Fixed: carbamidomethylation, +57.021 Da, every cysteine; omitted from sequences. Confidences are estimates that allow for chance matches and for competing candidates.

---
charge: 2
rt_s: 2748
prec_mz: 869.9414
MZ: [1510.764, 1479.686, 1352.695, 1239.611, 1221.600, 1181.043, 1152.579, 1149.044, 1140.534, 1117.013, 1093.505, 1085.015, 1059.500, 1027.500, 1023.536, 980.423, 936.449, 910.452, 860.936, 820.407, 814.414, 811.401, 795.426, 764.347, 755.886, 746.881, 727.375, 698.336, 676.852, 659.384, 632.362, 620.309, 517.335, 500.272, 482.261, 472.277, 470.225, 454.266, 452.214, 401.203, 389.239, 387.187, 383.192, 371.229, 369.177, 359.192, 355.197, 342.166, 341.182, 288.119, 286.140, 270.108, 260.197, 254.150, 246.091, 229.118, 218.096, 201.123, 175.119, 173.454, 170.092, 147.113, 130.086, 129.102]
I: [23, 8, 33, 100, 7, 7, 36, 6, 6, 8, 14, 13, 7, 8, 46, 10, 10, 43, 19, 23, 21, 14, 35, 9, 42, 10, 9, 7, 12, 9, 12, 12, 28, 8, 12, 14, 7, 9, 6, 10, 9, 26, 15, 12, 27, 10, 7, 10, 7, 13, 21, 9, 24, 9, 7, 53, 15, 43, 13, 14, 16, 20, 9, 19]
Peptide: VEGTLSELDYDKELK (0.99)
Modified residues: none
Precursor error: +0.6 ppm
Share of listed intensity explained: 76%
Taxon: Sulfurospirillum multivorans
Precursor neutral mass: 1737.868 Da
Residues the ladder does not order: none
What each peak is: y(10) at 1239.611 | b(2) at 229.118 | y(8) at 1023.536 | y(7) at 910.452 | a(2) at 201.123 | y(13)^2 at 755.886 | y(9) at 1152.579 | y(6) at 795.426 | y(11) at 1352.695 | y(4) at 517.335 | b(4)-18 at 369.177 | b(4) at 387.187 | y(2) at 260.197 | y(13) at 1510.764 | y(14)^2 at 820.407 | b(3) at 286.140 | y(1) at 147.113 | y(1)-18 at 129.102 | parent-18^2 at 860.936 | y(14)-18^2 at 811.401 | a(5) at 472.277 | int(EGT) at 288.119 | b(5)-18 at 482.261 | y(10)^2 at 620.309 | y(11)^2 at 676.852 | y(5) at 632.362 | y(3)-18 at 371.229 | y(13)-18^2 at 746.881 | int(EGTL) at 401.203 | a(4) at 359.192 | int(EGT-18) at 270.108 | y(12)^2 at 727.375 | y(1)-17 at 130.086 | y(3) at 389.239 | b(13) at 1479.686 | b(5) at 500.272 | b(7)-18 at 698.336 | y(10)-18 at 1221.600

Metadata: The study's record names Sulfurospirillum multivorans and Sulfurospirillum cavolei NBRC 109482. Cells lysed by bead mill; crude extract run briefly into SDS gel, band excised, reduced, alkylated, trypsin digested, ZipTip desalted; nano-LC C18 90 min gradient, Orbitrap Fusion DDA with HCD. Sample details: material: cells; extract: crude extract, short SDS gel cleanup. Proteolysis was carried out with trypsin. Spectra were acquired by HCD fragmentation; the instrument was Orbitrap Fusion.